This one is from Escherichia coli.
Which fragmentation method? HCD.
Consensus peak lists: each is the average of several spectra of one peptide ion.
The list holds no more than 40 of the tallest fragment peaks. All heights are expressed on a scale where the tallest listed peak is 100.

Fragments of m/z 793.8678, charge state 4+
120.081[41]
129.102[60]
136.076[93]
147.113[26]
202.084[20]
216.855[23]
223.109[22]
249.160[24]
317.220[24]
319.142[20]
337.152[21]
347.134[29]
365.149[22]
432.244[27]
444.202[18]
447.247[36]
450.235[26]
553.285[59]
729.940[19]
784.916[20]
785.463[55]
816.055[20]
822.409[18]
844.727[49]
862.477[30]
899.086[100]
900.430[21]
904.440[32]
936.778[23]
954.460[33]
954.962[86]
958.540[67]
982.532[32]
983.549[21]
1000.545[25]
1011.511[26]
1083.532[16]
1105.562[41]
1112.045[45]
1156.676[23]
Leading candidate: GGSYIYSSEEGFRDDIGSFPN[Deamidated]GERAIGYK (0.90)
Elemental formula: C140H202N36O49; Calculated mass: 3171.4421 Da; Explained intensity: 44%; Cleavages seen: 7 of 28; Protein: Protease 7 (ompT, P09169); Taxon: Escherichia coli
Peak assignments:
y24^3: 899.086
immonium Y: 136.076
y1-H2O: 129.102
y10^2: 553.285
y23^3: 844.727
immonium F: 120.081
y10: 1105.562
y8^2: 447.247
b4-H2O: 347.134
y1: 147.113
y25^3: 936.778
b4: 365.149
a4: 337.152
b3: 202.084